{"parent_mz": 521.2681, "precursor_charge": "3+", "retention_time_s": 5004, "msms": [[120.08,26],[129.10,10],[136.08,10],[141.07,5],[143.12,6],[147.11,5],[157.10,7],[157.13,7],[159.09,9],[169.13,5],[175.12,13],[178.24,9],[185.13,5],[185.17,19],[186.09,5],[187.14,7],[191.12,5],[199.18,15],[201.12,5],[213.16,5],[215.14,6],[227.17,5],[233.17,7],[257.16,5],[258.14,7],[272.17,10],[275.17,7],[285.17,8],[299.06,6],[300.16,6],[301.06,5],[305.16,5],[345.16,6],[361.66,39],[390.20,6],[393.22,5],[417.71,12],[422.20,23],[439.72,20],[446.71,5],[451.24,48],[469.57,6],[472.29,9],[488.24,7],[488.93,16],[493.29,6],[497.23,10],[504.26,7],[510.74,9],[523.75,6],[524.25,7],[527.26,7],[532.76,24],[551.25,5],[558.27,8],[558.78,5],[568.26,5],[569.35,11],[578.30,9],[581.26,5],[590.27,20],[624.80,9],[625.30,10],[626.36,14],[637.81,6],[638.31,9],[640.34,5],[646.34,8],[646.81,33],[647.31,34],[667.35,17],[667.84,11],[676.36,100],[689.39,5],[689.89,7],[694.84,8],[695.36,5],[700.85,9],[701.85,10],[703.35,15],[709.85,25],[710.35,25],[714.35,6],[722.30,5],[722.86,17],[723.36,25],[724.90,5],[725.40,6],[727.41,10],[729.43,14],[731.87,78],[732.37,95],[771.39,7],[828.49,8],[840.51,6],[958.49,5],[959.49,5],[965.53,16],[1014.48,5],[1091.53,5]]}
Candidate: VGILDADITGPSIPR with a calcium ion in place of two protons (+37.947 Da) (unlocalised)
Certainty: probable
Observed mass: 1560.782 Da
Fragment assignments: 129.10: a2, 157.10: b2, 175.12: y1, 272.17: y2, 285.17: y5++, 300.16: int(LDA), 472.29: y4, 488.24: y14+++, 523.75: y10-H2O++, 524.25: y10-H2O++ 13C, 532.76: y10++, 569.35: y5, 581.26: y11-H2O++, 590.27: y11++, 626.36: y6, 637.81: y12-H2O++, 638.31: y12-H2O++ 13C, 646.81: y12++, 647.31: y12++ 13C, 694.84: y13-NH3++, 703.35: y13++, 722.30: b7, 722.86: y14-H2O++, 723.36: y14-H2O++ 13C, 727.41: y7, 731.87: y14++, 732.37: y14++ 13C

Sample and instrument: The sample under study is from Moorella thermoacetica ATCC 39073. The peptides result from digestion with trypsin. Measured on Orbitrap Fusion Lumos (HCD).